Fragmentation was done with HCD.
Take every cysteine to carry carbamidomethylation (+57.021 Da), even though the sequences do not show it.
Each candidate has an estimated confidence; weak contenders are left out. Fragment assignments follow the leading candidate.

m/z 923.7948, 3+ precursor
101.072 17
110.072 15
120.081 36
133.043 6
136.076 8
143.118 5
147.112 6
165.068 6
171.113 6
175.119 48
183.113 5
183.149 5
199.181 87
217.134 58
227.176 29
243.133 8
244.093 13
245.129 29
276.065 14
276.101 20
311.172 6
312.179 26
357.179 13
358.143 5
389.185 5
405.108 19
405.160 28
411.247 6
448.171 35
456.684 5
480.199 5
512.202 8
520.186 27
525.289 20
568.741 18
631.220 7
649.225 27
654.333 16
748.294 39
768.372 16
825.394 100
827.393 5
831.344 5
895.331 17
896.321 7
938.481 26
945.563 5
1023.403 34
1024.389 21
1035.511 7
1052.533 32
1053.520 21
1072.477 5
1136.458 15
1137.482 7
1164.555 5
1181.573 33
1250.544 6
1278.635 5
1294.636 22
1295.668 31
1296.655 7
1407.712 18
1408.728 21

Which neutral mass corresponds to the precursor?
2768.363 Da, which is the difference m/z − 1.00728 multiplied by 3.

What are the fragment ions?
- 175.12: y1
- 312.18: y2
- 411.25: y3
- 525.29: y4
- 654.33: y5
- 768.37: y6
- 825.39: y7
- 938.48: y8
- 1052.53: y9
- 1181.57: y10
- 1294.64: y11
- 227.18: b2
- 1035.51: y9-NH3
- 1164.56: y10-NH3
- 199.18: a2
- 143.12: LG-CO internal
- 171.11: LG internal
- 217.13: PF-CO internal
- 243.13: LE internal
- 244.09: EN internal
- 245.13: PF internal
- 276.07: CD internal
- 276.10: M[+15.9949]Q internal
- 357.18: LEN internal
- 389.19: M[+15.9949]QL internal
- 405.11: CDE internal
- 405.16: PFC internal
- 520.19: PFCD internal
- 649.23: PFCDE internal
- 748.29: PFCDEV internal
- 101.07: imm Q
- 110.07: imm H
- 120.08: imm F
- 133.04: imm C(cam)

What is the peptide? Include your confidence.
* IIPFCDEVM[+15.9949]QLLLENLGNENVHR, firm, 99%

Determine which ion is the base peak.
Assignment for m/z 825.394: y7, i.e. the last 7 residues (GNENVHR), charge 1+.

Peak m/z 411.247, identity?
m/z: 411.247 | Ion: y3 | Description: the last 3 residues (VHR), charge 1+

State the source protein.
Importin subunit beta-1 (KPNB1, Q14974), residues 685 to 707.